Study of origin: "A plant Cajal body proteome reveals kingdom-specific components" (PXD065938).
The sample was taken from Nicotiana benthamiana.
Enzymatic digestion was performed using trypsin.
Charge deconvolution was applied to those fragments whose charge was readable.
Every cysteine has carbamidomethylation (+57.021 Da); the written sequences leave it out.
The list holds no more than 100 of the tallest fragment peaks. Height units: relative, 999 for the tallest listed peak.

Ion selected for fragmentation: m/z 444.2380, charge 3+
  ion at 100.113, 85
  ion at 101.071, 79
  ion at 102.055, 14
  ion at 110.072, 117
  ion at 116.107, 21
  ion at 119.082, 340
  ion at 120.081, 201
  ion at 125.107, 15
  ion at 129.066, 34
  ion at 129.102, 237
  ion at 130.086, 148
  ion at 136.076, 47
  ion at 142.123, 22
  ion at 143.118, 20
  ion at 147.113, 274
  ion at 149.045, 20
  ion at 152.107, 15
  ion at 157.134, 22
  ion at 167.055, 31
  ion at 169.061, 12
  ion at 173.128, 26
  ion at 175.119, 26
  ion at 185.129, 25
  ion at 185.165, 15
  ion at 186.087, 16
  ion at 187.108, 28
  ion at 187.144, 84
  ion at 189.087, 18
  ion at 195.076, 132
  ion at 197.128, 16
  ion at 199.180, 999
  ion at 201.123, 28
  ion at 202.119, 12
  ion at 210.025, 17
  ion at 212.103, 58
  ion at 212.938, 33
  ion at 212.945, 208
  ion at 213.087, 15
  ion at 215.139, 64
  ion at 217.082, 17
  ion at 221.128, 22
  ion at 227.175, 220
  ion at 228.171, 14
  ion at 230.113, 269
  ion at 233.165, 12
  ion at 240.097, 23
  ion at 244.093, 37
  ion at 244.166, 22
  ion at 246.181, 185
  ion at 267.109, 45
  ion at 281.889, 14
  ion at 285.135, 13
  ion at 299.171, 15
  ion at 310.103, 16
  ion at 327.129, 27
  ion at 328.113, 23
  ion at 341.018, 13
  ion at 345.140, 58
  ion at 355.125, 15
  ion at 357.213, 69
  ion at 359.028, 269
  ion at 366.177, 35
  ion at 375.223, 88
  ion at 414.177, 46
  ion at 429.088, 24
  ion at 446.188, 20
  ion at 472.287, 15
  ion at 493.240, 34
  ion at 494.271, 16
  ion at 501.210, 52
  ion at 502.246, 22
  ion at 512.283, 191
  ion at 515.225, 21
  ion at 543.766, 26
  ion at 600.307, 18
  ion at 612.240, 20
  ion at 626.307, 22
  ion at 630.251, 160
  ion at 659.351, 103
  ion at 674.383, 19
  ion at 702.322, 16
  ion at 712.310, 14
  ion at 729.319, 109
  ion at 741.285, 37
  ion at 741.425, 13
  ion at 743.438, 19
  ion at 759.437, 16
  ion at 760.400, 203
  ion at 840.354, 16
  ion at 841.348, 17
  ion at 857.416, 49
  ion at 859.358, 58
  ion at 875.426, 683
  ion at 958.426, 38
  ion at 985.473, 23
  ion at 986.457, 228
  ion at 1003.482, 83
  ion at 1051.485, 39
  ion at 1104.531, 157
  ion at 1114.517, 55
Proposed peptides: {"LLTQDTFHEVK": 0.99}
Modifications: none
Calculated monoisotopic mass: 1329.6929 Da
Mass error: -0.5 ppm
Share of listed intensity explained: 69%
Backbone bonds with an ion: 9 of 10
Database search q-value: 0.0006
Assignments: 101.07 (immonium Q); 102.06 (immonium E); 110.07 (immonium H); 120.08 (immonium F); 129.10 (y1-H2O); 130.09 (y1-NH3); 147.11 (y1); 187.14 (internal LT-CO); 189.09 (internal DT-CO); 197.13 (internal LT-H2O); 199.18 (a2); 202.12 (internal TQ-CO); 212.10 (internal TQ-H2O); 215.14 (internal LT); 217.08 (internal DT); 227.18 (b2); 228.17 (y2-H2O); 230.11 (internal TQ); 244.09 (internal QD); 246.18 (y2); 267.11 (internal HE); 285.14 (internal FH); 327.13 (internal TQD-H2O); 345.14 (internal TQD); 357.21 (y3-H2O); 366.18 (internal HEV); 375.22 (y3); 414.18 (internal FHE); 446.19 (internal TQDT); 493.24 (y8-H2O²⁺); 494.27 (y4-H2O); 501.21 (internal DTFH); 502.25 (y8²⁺); 512.28 (y4); 515.23 (internal TFHE); 543.77 (y9-H2O²⁺); 600.31 (y10-H2O²⁺); 659.35 (y5); 760.40 (y6); 857.42 (y7-H2O); 875.43 (y7); 985.47 (y8-H2O); 986.46 (y8-NH3); 1003.48 (y8); 1104.53 (y9)